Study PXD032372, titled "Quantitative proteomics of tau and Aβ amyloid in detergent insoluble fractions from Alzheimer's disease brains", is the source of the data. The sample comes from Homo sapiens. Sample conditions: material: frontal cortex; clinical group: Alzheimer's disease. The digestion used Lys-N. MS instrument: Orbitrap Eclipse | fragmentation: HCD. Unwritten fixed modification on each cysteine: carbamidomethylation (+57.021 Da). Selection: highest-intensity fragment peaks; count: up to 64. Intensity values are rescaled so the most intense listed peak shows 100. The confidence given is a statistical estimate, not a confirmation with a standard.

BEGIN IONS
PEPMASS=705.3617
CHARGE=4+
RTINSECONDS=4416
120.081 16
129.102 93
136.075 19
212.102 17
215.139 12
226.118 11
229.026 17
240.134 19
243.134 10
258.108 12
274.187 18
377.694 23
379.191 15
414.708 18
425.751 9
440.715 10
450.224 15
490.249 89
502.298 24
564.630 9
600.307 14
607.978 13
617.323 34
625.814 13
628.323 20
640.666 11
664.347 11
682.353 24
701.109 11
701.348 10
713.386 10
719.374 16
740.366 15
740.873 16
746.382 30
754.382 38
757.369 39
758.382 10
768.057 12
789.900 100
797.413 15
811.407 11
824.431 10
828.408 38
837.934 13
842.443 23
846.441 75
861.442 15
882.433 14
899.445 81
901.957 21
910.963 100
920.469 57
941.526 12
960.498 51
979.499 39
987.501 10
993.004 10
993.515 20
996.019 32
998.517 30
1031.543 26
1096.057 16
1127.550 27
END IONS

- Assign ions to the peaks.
  y2 +RV at 274.187, y4 +LD at 502.298, y5 +D at 617.323, y6 +H at 754.382, y6^2 at 377.694, y7 +Q at 882.433, y8 +P at 979.499, y8^2 at 490.249, y10^2 +RD at 625.814, y11^2 +L at 682.353, y12^2 +Q at 746.382, y13^2 +S at 789.900, y14^2 +L at 846.441, y14^3 at 564.630, y15^2 +E at 910.963, y16^2 +V at 960.498, y16^3 at 640.666, y17^2 +A at 996.019, y18^2 +A at 1031.543, y19^2 +E at 1096.057, b5 at 628.323, b6 +E at 757.369, b6^2 at 379.191, b7 +A at 828.408, b7^2 at 414.708, b8 +A at 899.445, b8^2 at 450.224, b9 +V at 998.517, b10 +E at 1127.550, b12^2 +LS at 664.347, b16^2 at 920.469, y14-17^2 at 837.934, y15-18^2 at 901.957, y17-17^2 at 987.501, b2-18 at 240.134, precursor-17^4 at 701.109, internal EI-28 at 215.139, internal PQ at 226.118, internal EI at 243.134, internal EQ at 258.108

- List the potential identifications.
  KEIEQEAAVELSQLRDPQHDLDRV [99%]

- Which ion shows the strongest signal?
  The peak at m/z 789.900 is the ion y13^2, which here means the last 13 residues (SQLRDPQHDLDRV), charge 2+.

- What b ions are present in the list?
  b5, b6, b7, b8, b9, b10, b12 and b16.